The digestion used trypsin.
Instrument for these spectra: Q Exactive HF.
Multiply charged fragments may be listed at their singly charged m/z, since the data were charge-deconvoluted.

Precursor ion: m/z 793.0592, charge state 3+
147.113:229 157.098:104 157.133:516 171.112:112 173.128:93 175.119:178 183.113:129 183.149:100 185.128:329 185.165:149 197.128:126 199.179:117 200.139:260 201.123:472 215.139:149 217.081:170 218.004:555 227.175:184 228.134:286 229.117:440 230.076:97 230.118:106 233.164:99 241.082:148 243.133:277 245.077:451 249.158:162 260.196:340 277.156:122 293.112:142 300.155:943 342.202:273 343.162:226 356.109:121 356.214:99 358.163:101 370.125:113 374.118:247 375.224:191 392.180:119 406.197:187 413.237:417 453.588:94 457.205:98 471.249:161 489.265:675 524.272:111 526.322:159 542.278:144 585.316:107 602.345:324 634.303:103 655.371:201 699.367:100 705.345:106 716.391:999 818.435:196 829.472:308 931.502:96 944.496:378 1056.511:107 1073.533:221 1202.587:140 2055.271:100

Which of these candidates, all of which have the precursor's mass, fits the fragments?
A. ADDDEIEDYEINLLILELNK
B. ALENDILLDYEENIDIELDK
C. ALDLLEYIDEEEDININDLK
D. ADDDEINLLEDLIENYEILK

Candidate C.

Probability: 99%
Peak assignments: y1 = 147.113; a2 = 157.133; b2 = 185.128; int. LL-CO = 199.179; int. IN-CO = 200.139; int. LD-CO = 201.123; int. LE-CO = 215.139; int. DE-CO = 217.081; int. LL = 227.175; int. IN = 228.134; int. LD = 229.117; int. ND = 230.076; int. LD iso1 = 230.118; int. LE = 243.133; int. DE = 245.077; int. YI-CO = 249.158; y2 = 260.196; int. YI = 277.156; int. EY = 293.112; b3 = 300.155; int. LDL = 342.202; int. DIN = 343.162; int. DEE-H2O = 356.109; int. LLE = 356.214; int. IDE = 358.163; int. DEE = 374.118; y3 = 375.224; int. YID = 392.180; int. LEY = 406.197; b4 = 413.237; int. NIND = 457.205; y4-H2O = 471.249; y4 = 489.265; b5 = 526.322; y5-NH3 = 585.316; y5 = 602.345; b6 = 655.371; y6-NH3 = 699.367; y6 = 716.391; b7 = 818.435; y7 = 829.472; b8 = 931.502; y8 = 944.496; y9-NH3 = 1056.511; y9 = 1073.533; y10 = 1202.587